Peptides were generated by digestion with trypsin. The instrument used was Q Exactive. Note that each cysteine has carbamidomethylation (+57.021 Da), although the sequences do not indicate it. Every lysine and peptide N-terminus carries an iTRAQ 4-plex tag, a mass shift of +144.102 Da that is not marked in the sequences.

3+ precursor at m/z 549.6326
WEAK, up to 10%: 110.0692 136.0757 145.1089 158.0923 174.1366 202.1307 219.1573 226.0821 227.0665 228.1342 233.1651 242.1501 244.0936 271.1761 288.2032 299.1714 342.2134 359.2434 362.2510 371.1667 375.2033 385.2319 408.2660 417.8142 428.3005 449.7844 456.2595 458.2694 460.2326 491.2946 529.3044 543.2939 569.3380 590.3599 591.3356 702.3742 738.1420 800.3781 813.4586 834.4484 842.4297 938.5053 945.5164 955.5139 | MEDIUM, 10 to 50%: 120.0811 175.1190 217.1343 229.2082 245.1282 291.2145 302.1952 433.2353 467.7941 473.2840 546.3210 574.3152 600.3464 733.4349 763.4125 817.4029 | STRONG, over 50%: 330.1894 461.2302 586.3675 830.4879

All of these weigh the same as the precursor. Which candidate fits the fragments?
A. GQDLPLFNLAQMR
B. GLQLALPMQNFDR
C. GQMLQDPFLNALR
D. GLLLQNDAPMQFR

Candidate C, GQMLQDPFLNALR.

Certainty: 99%
Fragment ions:
| m/z | ion |
|---|---|
| 830.4879 | y7 |
| 461.2302 | b3 |
| 330.1894 | b2 |
| 586.3675 | y5 |
| 733.4349 | y6 |
| 473.2840 | y4 |
| 574.3152 | b4 |
| 433.2353 | a3 |
| 817.4029 | b6 |
| 217.1343 | int. PF-CO |
| 175.1190 | y1 |
| 302.1952 | a2 |
| 546.3210 | a4 |
| 120.0811 | immonium F |
| 245.1282 | int. PF |
| 299.1714 | int. LNA |
| 945.5164 | y8 |
| 202.1307 | b1 |
| 271.1761 | y2-NH3 |
| 456.2595 | y4-NH3 |
| 800.3781 | b6-NH3 |
| 145.1089 | tag ion |
| 702.3742 | b5 |
| 158.0923 | y1-NH3 |
| 813.4586 | y7-NH3 |
| 359.2434 | y3 |
| 244.0936 | int. QD |
| 228.1342 | int. LN |
| 569.3380 | y5-NH3 |
| 288.2032 | y2 |
| 543.2939 | int. PFLNA |
| 342.2134 | y3-NH3 |
| 375.2033 | int. FLN |
| 242.1501 | int. LQ |
| 174.1366 | a1 |